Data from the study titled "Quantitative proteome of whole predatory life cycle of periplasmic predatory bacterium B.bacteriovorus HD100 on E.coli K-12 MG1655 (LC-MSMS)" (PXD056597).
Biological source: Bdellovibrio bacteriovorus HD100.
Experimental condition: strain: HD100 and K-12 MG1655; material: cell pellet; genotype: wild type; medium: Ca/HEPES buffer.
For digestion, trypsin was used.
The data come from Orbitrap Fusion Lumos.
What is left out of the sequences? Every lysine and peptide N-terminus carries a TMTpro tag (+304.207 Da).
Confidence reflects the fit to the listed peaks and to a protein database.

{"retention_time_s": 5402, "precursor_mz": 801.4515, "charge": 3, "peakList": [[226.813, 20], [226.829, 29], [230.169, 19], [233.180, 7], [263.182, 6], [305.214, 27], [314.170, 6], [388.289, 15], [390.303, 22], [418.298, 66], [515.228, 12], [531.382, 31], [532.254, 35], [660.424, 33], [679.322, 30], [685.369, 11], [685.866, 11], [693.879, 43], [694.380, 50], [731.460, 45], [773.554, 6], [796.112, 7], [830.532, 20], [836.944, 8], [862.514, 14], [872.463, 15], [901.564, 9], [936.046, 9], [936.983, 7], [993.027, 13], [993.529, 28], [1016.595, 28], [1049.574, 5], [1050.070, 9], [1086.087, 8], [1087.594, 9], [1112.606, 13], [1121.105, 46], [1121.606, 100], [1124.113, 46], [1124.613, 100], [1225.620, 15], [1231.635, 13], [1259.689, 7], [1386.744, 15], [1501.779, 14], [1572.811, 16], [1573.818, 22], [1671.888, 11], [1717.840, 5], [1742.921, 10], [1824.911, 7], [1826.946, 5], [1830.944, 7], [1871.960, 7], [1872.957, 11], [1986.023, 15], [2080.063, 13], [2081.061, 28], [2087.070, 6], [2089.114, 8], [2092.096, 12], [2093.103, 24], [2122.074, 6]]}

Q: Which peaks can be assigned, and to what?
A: y4 532.254, y5 679.322, y8 1386.744, y8^2 693.879, y9 1501.779, y10 1572.811, y11 1671.888, y12 1742.921, y13 1871.960, y14^2 993.027, b1 418.298, b2 531.382, b3 660.424, b4 731.460, b5 830.532, b6 901.564, b7 1016.595, b10^2 862.514, b11^2 936.046, y4-NH3 515.228, y8-NH3^2 685.369, a1 390.303, int(IEA) 314.170, whole tag 305.214, y8-NH3^2 M+1 685.866, y8^2 M+1 694.380, y14^2 M+1 993.529, y10 M+1 1573.818, y13 M+1 1872.957

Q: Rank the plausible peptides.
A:
1. IIEAVADQFKFPMER, 99%

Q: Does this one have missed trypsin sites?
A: 1 (after K10).

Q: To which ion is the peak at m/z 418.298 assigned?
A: m/z 418.298, ion b1, the first residue (I), charge 1+.

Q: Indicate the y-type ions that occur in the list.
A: y4, y5, y8, y9, y10, y11, y12, y13 and y14.